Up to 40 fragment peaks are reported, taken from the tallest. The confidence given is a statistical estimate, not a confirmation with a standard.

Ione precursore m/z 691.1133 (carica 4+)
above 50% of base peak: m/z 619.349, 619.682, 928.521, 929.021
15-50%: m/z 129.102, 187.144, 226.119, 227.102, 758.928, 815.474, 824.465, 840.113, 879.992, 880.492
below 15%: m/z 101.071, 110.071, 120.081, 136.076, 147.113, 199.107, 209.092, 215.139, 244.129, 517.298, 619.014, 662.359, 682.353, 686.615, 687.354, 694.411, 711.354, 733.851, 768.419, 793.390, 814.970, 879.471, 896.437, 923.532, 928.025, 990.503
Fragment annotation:
| m/z | ion |
|---|---|
| 147.113 | y1 |
| 517.298 | y4 |
| 824.465 | y7 |
| 923.532 | y8 |
| 768.419 | y20³⁺ |
| 840.113 | y23³⁺ |
| 662.359 | y24⁴⁺ |
| 244.129 | b2 |
| 733.851 | b13²⁺ |
| 711.354 | b20³⁺ |
| 129.102 | y1-H2O |
| 226.119 | b2-H2O |
| 227.102 | b2-NH3 |
| 686.615 | precursor-H2O⁴⁺ |
| 101.071 | immonium Q |
| 110.071 | immonium H |
| 120.081 | immonium F |
| 136.076 | immonium Y |
ID: DKSGAFYQNDRAIITSAVGHLLEQK 90%
Mods: none; Formula: C121H193N35O39; Theoretical neutral mass: 2760.4195 Da; Precursor mass error: +1.7 ppm; Bonds covered: 9 of 24; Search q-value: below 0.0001; Source protein: DNA topoisomerase (Amuc_0898, B2UQJ6); Protein positions: 31-55; Taxon: Akkermansia muciniphila

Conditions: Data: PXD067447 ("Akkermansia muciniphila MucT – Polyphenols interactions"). Sampled organism(s): Akkermansia muciniphila ATCC BAA-835. The sample: strain: MucT (ATCC BAA-835); material: cells; medium: basal medium; treatment: vehicle control; time: 21 h. Protein digestion was performed with trypsin. Which instrument and fragmentation? Orbitrap Exploris 480 and HCD.